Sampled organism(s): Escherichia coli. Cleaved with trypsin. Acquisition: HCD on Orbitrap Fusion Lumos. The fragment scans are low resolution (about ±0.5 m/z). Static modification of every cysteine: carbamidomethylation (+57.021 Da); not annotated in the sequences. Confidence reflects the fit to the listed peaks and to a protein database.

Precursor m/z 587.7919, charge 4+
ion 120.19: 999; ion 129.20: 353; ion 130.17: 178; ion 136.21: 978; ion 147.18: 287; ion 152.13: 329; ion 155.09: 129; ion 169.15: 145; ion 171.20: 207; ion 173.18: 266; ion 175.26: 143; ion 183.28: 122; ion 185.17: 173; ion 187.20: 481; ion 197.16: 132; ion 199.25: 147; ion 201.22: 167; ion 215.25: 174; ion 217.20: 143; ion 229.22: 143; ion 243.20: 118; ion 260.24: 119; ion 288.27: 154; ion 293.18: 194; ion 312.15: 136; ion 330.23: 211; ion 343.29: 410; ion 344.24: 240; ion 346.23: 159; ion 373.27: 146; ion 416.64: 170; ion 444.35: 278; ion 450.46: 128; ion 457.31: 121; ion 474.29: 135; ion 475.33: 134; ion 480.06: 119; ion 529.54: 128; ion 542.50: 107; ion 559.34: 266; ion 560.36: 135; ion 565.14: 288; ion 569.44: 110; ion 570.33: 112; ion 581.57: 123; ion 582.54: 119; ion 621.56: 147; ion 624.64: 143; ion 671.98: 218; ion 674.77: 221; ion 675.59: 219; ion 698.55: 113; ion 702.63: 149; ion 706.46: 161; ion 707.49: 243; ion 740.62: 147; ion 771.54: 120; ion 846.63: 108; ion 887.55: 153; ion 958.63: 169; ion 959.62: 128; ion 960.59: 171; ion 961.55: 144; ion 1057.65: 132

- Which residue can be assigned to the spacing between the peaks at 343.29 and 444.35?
  A residue mass of 101.05, that of threonine (T), matches the observed gap of 101.06.

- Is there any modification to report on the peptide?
  The answer is no.

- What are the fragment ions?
  - 147.18: y1 +K
- 343.29: y3 +PV
- 444.35: y4 +T
- 559.34: y5 +D
- 706.46: y6 +F
- 1057.65: y9 +GMY
- 529.54: y9++
- 199.25: b2 +TP
- 346.23: b3 +F
- 474.29: b4 +K
- 674.77: b11++
- 740.62: b12++ +M
- 129.20: y1-H2O
- 457.31: b4-NH3
- 569.44: b5-H2O
- 570.33: b5-NH3
- 171.20: a2
- 120.19: Imm-F
- 136.21: Imm-Y

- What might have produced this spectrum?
  TPFKLEFYHQGMYFDTPVK
Reliability: 0.99

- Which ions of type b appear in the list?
  b2, b3, b4, b11 and b12.

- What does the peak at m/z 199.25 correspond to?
  The m/z 199.25 peak is b2, meaning the first 2 residues (TP), charge 1+.

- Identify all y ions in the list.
  y1, y3, y4, y5, y6 and y9.